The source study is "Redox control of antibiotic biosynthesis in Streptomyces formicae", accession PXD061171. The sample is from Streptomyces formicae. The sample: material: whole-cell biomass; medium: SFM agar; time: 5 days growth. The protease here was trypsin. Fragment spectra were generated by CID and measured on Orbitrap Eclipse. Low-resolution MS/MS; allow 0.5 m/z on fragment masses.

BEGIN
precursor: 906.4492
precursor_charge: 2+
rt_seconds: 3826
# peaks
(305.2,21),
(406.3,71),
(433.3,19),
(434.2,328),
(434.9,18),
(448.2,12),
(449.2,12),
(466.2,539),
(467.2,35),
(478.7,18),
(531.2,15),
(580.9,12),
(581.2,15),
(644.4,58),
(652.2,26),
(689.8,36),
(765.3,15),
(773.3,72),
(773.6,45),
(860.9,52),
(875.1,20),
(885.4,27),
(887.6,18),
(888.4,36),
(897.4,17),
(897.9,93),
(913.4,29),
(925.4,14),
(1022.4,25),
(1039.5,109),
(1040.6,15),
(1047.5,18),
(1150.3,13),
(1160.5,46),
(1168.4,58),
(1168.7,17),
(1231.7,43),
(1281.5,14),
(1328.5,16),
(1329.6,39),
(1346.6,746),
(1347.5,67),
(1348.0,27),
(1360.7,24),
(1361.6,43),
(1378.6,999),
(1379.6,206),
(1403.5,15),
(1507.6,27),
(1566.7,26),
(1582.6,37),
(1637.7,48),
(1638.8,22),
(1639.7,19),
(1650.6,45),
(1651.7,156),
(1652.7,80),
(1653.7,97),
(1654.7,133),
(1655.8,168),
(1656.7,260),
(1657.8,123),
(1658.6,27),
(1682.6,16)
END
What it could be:
1. [+304.2071]-EPLENC[+57.0215]LADGYAR - 99%
Modified residues: a TMTpro tag on the N-terminus and carbamidomethylation on C6 | Formula: C71[13C]7H123N19[15N]2O26S | Mass error: -0.3 ppm | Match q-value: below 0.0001 | From protein: Anti-sigma factor antagonist (KY5_3233c, A0A291Q964) | Protein positions: 43-55
Peaks accounted for:
a1 406.3
b1 434.2
y4-H2O 448.2
y4 466.2
y4 iso1 467.2
b2 531.2
y5 581.2
b3 644.4
y6 652.2
y12²⁺ 689.8
b4 773.3
y9-NH3 1022.4
y9 1039.5
y9 iso1 1040.6
b6 1047.5
b7 1160.5
y10 1168.4
b8 1231.7
b9-NH3 1329.6
b9 1346.6
b9 iso1 1347.5
y12-H2O 1360.7
y12-NH3 1361.6
y12 1378.6
y12 iso1 1379.6
b11 1566.7
b12 1637.7
b12 iso1 1638.8